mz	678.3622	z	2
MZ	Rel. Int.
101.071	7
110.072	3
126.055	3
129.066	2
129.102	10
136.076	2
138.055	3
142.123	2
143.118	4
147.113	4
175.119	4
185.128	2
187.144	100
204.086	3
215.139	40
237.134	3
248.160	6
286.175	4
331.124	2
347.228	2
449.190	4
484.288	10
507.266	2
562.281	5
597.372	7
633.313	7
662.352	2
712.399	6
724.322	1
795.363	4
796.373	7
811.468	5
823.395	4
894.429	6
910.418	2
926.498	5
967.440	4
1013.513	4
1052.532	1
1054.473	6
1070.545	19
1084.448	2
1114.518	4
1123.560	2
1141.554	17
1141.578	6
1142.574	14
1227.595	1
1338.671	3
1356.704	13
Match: TLAGSDVDIHVTK (confidence 99%)
Molecular formula: C58H98N16O21
Calculated mass: 1354.7092 Da
Error: +0.4 ppm
Intensity explained: 65%
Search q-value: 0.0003
Taxon: Nematostella vectensis
Precursor neutral mass: 1354.710 Da
Residues whose order the peaks leave open: T1-L2
Assigned peaks: 147.113 (y1 +K), 248.160 (y2 +T), 347.228 (y3 +V), 484.288 (y4 +H), 597.372 (y5 +I), 712.399 (y6 +D), 811.468 (y7 +V), 926.498 (y8 +D), 507.266 (y9^2 +S), 1070.545 (y10 +G), 1141.578 (y11 +A), 215.139 (b2 +TL), 286.175 (b3 +A), 129.102 (y1-H2O), 1052.532 (y10-H2O), 187.144 (a2), 101.071 (int(AG-CO)), 129.066 (int(AG)), 185.128 (int(LA)), 237.134 (int(HV)), 331.124 (int(AGSD)), 110.072 (H immonium)

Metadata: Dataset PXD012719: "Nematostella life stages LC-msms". The sample was taken from Nematostella vectensis. Protease: trypsin. Instrument of acquisition: Q Exactive. Processing: isotope clusters collapsed and converted to charge 1; other peaks left as measured.